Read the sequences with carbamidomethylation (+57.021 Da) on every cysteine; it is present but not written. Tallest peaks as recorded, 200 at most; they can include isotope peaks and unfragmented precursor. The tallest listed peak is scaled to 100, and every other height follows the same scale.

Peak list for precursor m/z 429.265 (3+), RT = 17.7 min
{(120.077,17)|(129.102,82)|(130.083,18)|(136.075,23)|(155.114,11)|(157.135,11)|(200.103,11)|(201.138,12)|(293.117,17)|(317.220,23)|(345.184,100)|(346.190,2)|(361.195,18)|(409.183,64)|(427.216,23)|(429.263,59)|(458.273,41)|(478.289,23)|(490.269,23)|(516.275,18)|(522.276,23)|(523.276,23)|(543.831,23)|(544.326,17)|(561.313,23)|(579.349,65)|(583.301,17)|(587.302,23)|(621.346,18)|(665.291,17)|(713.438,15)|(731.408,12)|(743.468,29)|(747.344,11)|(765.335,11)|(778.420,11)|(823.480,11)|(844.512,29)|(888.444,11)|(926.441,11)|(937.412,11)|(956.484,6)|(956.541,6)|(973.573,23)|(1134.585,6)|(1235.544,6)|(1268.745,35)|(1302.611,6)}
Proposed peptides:
1. KALETGLKQLGK 0.99
PTMs: none
Elemental formula: C57H104N16O17
Calculated monoisotopic mass: 1284.7765 Da
Matched intensity: 22%
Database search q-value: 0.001
Measured neutral mass: 1284.773 Da
Residues whose order the peaks leave open: E4-Q9, L10-K12
Assignments: 129.102 (y1-H2O) | 317.220 (y3) | 478.289 (y9-H2O^2) | 543.831 (y10^2) | 579.349 (y11^2) | 956.541 (y9-NH3) | 973.573 (y9)

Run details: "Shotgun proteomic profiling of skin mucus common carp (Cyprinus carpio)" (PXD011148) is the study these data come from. The origin of the sample is Cyprinus carpio. Conditions of this sample: material: skin mucus; treatment: non-exposed control; group: non-exposed control. Digestion was done with trypsin. The mass spectrometer was TripleTOF 5600.